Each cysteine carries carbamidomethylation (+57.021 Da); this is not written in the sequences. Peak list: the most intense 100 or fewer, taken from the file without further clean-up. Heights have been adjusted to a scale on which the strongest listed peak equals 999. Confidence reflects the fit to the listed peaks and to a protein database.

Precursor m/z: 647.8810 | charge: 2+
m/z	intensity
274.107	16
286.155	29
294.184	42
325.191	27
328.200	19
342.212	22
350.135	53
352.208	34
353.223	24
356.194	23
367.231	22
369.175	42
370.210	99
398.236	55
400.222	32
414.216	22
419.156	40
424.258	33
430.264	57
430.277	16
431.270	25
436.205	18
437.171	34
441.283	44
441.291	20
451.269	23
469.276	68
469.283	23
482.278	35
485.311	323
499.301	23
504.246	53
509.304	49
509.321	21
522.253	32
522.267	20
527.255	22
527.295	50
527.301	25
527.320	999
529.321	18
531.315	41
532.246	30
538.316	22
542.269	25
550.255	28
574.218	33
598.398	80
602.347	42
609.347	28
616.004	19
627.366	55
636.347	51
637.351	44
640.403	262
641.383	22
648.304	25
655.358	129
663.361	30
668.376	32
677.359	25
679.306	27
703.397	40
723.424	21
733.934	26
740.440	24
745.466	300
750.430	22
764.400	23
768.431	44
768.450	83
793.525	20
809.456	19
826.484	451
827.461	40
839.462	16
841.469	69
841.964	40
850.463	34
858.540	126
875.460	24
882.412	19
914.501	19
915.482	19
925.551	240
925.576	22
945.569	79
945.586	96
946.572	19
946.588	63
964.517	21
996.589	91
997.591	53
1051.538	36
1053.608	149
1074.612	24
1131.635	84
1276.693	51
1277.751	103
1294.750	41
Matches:
1. AGIGAVWLPPVSK, high
Modifications: none | Formula: C62H99N15O15 | Calculated monoisotopic mass: 1293.7445 Da | Matched intensity: 48% | Bond coverage: 7 of 12 | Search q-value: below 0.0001
Peak assignments: 430.26 y4+, 527.32 y5+, 640.40 y6+, 826.48 y7+, 925.55 y8+, 996.59 y9+, 1053.61 y10+, 527.30 y10++, 370.21 b5+, 469.28 b6+, 655.36 b7+, 768.43 b8+, 509.30 y5-H2O+, 809.46 y7-NH3+, 451.27 b6-H2O+, 750.43 b8-H2O+, 342.21 a5+, 441.28 a6+, 627.37 a7+, 1294.75 precursor+, 286.16 int(VW), 294.18 int(PPV), 414.22 int(GAVW), 431.27 y4+ 13C, 997.59 y9+ 13C
Likely also present: YGESIFIPLGAK [z=2] - 350.14 b3+, 485.31 y5+, 745.47 y7+, 858.54 y8+, 1074.61 y10+, 1131.64 y11+

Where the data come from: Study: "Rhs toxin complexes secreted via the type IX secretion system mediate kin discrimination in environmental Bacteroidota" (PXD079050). The sample comes from Chryseobacterium nematophagum. Experimental condition: material: culture supernatant (secreted proteins); genotype: wild type; time: overnight culture; extract: TCA precipitation. The digest was prepared with trypsin. Instrument: timsTOF HT.